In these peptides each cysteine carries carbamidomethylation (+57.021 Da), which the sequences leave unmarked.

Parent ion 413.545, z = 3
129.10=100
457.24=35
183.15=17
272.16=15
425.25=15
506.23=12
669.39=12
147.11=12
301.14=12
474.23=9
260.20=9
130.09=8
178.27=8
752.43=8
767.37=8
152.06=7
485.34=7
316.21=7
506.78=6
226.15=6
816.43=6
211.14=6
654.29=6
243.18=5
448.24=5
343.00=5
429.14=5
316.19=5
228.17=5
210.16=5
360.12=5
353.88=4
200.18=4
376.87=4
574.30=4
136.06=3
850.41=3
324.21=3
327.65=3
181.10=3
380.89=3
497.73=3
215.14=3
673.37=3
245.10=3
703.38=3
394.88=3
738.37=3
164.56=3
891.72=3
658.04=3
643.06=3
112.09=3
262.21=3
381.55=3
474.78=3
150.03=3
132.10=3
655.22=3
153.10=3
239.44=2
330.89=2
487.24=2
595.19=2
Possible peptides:
1) KVPM(ox)DS(ph)PKLK	0.99
Modified residues: oxidation on M4 and phosphorylation on S6; Elemental formula: C51H92N13O18PS; Share of listed intensity explained: 56%; Stretches of unproven order: K1-V2, P3-M4, D5-S6, P7-K8
Ions assigned:
129.10=100 <y(1)-H2O>
457.24=35 <y(8)-H3PO4 2+>
183.15=17 <none>
272.16=15 <none>
425.25=15 <none>
506.23=12 <y(8) 2+>
669.39=12 <y(6)-H3PO4>
147.11=12 <y(1)>
301.14=12 <none>
474.23=9 <y(8)-CH4SO 2+>
260.20=9 <y(2)>
130.09=8 <y(1)-NH3>
178.27=8 <none>
752.43=8 <none>
767.37=8 <y(6)>
152.06=7 <none>
485.34=7 <y(4)>
316.21=7 <none>
506.78=6 <y(9)-H3PO4 2+>
226.15=6 <none>
816.43=6 <y(7)-H3PO4>
211.14=6 <b(2)-NH3>
654.29=6 <none>
243.18=5 <y(4) 2+>
448.24=5 <none>
343.00=5 <none>
429.14=5 <none>
316.19=5 <none>
228.17=5 <b(2)>
210.16=5 <b(2)-H2O>
360.12=5 <internal-PM(ox)D>
353.88=4 <none>
200.18=4 <a(2)>
376.87=4 <none>
574.30=4 <none>
136.06=3 <none>
850.41=3 <y(7)-CH4SO>
324.21=3 <none>
327.65=3 <none>
181.10=3 <none>
380.89=3 <p-H3PO4 3+>
497.73=3 <none>
215.14=3 <none>
673.37=3 <none>
245.10=3 <none>
703.38=3 <none>
394.88=3 <none>
738.37=3 <none>
164.56=3 <none>
891.72=3 <none>
658.04=3 <none>
643.06=3 <none>
112.09=3 <none>
262.21=3 <none>
381.55=3 <none>
474.78=3 <none>
150.03=3 <none>
132.10=3 <none>
655.22=3 <none>
153.10=3 <none>
239.44=2 <none>
330.89=2 <none>
487.24=2 <none>
595.19=2 <none>

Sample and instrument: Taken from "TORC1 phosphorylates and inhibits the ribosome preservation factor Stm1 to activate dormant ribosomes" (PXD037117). Species in the dataset: Saccharomyces cerevisiae and Homo sapiens. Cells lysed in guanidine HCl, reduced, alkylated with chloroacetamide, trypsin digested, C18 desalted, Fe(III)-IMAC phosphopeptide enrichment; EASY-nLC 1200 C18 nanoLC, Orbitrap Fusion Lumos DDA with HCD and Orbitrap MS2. Conditions of this sample: extract: phosphopeptides (Fe(III)-IMAC enrichment). Recorded on Orbitrap Fusion Lumos.